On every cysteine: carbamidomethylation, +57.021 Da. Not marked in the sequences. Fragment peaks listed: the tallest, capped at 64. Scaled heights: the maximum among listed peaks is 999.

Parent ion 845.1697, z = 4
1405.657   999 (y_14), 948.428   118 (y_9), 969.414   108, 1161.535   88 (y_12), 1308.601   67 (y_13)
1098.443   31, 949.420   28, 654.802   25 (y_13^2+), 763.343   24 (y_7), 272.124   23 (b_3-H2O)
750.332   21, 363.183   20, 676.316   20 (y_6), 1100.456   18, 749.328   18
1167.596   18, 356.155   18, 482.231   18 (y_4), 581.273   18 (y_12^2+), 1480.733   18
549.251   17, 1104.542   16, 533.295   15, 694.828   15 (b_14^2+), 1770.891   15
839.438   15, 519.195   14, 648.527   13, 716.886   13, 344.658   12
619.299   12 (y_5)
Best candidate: TTSGGATINDVFSHASILTVPFGGVGQSGHGSYR
Est. probability: 0.90
Other possibilities: none
Chemical formula: C147H225N43O49
Precursor error: +1.8 ppm
Matched intensity: 77%
Bonds covered: 9 of 33
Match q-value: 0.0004
Order taken from the database: T1-H14, A15-V20, G23-V25, G26-Q27, G31-R34

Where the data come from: Taxon: Verticillium dahliae JR2. Sample details: strain: JR2; material: mycelium; medium: potato dextrose medium; time: 72 h growth; extract: GFP-Trap affinity pull-down. Protein digestion was performed with trypsin. Tandem mass spectra were obtained on Q Exactive HF. Processing: isotope clusters collapsed and converted to charge 1; other peaks left as measured.